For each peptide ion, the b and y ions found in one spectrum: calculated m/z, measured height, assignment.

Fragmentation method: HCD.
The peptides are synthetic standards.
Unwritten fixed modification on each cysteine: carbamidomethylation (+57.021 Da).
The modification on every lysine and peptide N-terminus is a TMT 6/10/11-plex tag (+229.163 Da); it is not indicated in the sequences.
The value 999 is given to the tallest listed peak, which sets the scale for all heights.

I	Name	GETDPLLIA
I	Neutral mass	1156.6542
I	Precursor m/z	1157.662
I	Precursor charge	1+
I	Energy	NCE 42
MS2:
287.192  160 b1
416.234  350 b2
517.282  170 b3
632.309  999 b4
641.387  60 y6
729.362  130 b5
842.446  90 b6
955.530  10 b7

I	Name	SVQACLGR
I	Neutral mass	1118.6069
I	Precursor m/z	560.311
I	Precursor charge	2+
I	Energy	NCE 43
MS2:
175.119  959 y1
232.140  200 y2
317.202  679 b1
345.224  160 y3
416.271  649 b2
505.255  130 y4
544.329  999 b3
576.292  230 y5
615.366  829 b4
704.351  210 y6
775.397  559 b5
803.419  260 y7
888.481  70 b6

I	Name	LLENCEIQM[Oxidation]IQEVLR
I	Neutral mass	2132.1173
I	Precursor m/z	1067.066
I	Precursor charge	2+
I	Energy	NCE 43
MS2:
175.119  500 y1
288.203  90 y2
343.254  999 b1
387.271  230 y3
456.338  410 b2
516.314  70 y4
585.381  350 b3
644.373  70 y5
699.424  190 b4
757.457  110 y6
859.455  110 b5
988.497  360 b6
1101.581  130 b7
1229.640  70 b8

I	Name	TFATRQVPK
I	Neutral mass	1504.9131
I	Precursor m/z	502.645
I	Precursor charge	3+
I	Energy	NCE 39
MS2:
237.168  150 y2 2+
331.218  90 b1
376.276  260 y1
403.740  230 b5 2+
428.782  20 y5 2+
467.769  100 b6 2+
473.328  999 y2
478.286  110 b2
514.824  20 y7 2+
517.303  40 b7 2+
549.323  190 b3
565.830  20 b8 2+
572.397  80 y3
588.359  60 y8 2+
650.371  100 b4
700.456  50 y4
806.472  30 b5
1033.599  20 b7

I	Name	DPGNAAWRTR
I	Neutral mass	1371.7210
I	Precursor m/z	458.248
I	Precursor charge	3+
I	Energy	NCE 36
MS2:
175.119  120 y1
276.167  50 y2
309.677  20 y4 2+
345.197  450 b1
380.714  20 y6 2+
432.268  10 y3
437.736  20 y7 2+
442.250  20 b2
466.246  20 y8 2+
499.271  160 b3
514.773  999 y9 2+
549.288  30 b8 2+
599.812  20 b9 2+
613.314  230 b4
618.347  30 y4
684.351  80 b5
689.384  20 y5
755.389  50 b6
760.421  10 y6

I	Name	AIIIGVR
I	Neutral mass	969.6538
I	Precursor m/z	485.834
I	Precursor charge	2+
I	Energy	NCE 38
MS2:
175.119  999 y1
274.187  30 y2
301.207  390 b1
331.209  90 y3
414.291  679 b2
444.293  110 y4
527.375  999 b3
557.377  170 y5
640.460  310 b4
670.461  250 y6
697.481  809 b5
796.549  130 b6

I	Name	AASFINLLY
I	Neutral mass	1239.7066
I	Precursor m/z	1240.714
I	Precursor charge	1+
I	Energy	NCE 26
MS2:
301.207  60 b1
372.244  90 b2
459.276  100 b3
606.345  290 b4
719.429  460 b5
833.472  509 b6
946.556  999 b7
1059.640  989 b8